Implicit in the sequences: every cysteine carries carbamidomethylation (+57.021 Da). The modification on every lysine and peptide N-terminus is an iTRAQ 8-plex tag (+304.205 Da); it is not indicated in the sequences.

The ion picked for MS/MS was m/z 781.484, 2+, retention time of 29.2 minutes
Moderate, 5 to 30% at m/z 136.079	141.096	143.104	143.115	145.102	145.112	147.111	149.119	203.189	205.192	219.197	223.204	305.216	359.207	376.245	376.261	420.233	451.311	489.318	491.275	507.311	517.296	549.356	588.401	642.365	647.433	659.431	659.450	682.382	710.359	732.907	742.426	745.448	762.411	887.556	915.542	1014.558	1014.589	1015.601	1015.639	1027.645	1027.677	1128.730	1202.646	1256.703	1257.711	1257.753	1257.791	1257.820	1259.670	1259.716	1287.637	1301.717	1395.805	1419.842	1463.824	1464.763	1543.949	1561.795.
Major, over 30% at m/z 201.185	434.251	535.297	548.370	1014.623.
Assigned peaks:
y1 +K 451.311
y2 +P 548.370
y3 +V 647.433
y7 1027.677
y8 +T 1128.730
b1 +E 434.251
b2 +T 535.297
b4 +PI 745.448
b6 +GL 915.542
b7 +V 1014.623
b2-H2O 517.296
a2 507.311
Interpretation: ETPIGLVPK (very high, 99%)
PTMs: only the fixed ones; Formula: C58[13C]14H124N16[15N]2O19; Monoisotopic mass: 1560.9701 Da; Matched intensity: 35%; Bonds covered: 6 of 8; Source protein: phosphoenolpyruvate carboxykinase (GTP) (PCK2, A0ABI7ZXR9); Residues: 570-578; Organism: Felis catus; Observed mass: 1560.953 Da

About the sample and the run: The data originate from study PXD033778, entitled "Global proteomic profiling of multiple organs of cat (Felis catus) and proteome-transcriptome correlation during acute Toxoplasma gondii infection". This one is from Felis catus. Experimental condition: time: 7 days post-infection. Protease: trypsin. The peptides were measured on TripleTOF 5600.